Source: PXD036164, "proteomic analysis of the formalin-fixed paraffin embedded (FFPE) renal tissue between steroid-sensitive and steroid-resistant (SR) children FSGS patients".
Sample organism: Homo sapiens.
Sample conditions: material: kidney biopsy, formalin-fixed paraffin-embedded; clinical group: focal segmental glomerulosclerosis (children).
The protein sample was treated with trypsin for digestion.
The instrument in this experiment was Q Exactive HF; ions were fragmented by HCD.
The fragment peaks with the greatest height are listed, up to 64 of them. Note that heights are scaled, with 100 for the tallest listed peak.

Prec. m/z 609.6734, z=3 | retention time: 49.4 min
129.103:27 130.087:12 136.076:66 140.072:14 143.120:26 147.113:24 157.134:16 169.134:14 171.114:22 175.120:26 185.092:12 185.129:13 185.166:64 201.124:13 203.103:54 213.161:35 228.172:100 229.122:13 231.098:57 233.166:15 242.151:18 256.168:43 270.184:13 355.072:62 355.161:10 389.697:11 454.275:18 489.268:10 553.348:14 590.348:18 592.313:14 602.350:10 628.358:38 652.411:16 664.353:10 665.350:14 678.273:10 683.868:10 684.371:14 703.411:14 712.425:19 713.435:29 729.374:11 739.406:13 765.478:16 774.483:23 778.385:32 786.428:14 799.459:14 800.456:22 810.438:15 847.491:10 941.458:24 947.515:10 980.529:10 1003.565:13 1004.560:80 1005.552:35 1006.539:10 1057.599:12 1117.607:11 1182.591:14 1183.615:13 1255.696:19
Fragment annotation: 147.113 y1; 454.275 y3; 553.348 y4; 652.411 y5; 1057.599 y8; 1255.696 y10; 628.358 y10²⁺; 231.098 b2; 129.103 y1-H2O; 130.087 y1-NH3; 683.868 y11-H2O²⁺; 684.371 y11-NH3²⁺; 203.103 a2; 136.076 Y immonium
ID: TELVEPTEYLVVH(cam)LK
P(correct): 0.75